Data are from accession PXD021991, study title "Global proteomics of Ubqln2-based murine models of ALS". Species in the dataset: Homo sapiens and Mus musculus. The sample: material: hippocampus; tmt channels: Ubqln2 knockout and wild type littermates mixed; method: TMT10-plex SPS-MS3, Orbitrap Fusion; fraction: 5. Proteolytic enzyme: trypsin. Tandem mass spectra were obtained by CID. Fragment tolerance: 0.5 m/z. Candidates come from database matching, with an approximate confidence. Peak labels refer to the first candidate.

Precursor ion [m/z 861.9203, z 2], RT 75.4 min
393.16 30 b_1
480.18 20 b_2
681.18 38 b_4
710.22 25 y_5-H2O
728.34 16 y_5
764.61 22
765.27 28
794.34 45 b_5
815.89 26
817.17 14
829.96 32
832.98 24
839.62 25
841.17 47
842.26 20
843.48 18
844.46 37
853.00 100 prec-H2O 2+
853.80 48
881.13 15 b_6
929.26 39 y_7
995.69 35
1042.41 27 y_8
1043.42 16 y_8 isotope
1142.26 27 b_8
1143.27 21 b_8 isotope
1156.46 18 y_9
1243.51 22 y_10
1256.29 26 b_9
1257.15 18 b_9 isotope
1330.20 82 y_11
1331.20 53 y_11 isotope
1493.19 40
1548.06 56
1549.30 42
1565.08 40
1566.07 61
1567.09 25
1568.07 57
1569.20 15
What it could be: {"[+229.1629]-YSSNLSNFNYER": "99%"}
Modified residues: a TMT 6/10/11-plex tag on the N-terminus
Chemical formula: C73[13C]4H112N19[15N]O25
Calculated monoisotopic mass: 1721.8212 Da
Intensity explained: 47%
Bonds covered: 9 of 11
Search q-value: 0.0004
Protein: Apoptosis inhibitor 5 (Api5, O35841)
Residues: 488-499
Species: Mus musculus
Neutral mass: 1721.826 Da
Residues whose order the peaks leave open: Y10-R12